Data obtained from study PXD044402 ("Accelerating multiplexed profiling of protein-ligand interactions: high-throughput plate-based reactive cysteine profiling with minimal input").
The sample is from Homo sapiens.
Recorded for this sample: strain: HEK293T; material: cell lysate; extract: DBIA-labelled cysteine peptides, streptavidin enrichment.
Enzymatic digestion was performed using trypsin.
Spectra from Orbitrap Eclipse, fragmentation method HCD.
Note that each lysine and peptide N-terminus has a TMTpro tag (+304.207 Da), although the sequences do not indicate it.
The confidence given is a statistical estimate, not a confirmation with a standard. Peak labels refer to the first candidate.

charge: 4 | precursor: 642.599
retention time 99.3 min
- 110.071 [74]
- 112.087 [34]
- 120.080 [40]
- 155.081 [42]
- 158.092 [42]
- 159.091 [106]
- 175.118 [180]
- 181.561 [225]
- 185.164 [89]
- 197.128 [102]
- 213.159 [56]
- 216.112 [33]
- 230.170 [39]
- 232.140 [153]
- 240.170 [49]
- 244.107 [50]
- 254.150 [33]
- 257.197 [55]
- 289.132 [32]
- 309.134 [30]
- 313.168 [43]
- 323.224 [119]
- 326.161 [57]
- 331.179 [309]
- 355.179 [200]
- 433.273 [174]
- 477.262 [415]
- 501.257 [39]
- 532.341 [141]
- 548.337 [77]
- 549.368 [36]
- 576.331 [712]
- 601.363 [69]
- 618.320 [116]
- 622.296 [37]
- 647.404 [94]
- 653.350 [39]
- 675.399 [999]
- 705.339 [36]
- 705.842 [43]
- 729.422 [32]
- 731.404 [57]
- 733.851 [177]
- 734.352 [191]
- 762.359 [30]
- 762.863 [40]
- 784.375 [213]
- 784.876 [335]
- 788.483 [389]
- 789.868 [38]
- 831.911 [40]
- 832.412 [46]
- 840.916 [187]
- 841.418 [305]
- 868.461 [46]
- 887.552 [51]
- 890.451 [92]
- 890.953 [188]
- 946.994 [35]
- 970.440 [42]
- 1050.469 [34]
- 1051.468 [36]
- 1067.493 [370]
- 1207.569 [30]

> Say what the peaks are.
y1: 175.12
y5: 622.30
y9: 970.44
y10: 1067.49
y12^2: 705.34
y13^2: 733.85
y14^2: 784.38
y15^2: 840.92
y16^2: 890.45
y17^2: 946.99
b2: 477.26
b3: 576.33
b4: 675.40
b5: 788.48
b6: 887.55
y1-NH3: 158.09
y2-NH3: 289.13
y10-NH3: 1050.47
y15-H2O^2: 831.91
a3: 548.34
a4: 647.40
internal PG: 155.08
internal VI-CO: 185.16
internal VI: 213.16
internal GW-CO: 216.11
internal GW: 244.11
internal TGWR: 501.26
imm R-NH3: 112.09
imm F: 120.08
imm W: 159.09
y12^2 isotope: 705.84
y13^2 isotope: 734.35
y14^2 isotope: 784.88
y15-H2O^2 isotope: 832.41
y15^2 isotope: 841.42
y16^2 isotope: 890.95
y10-NH3 isotope: 1051.47

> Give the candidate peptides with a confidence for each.
GDVVIVLTGWRPGSGFTNTMR
Match probability: 0.99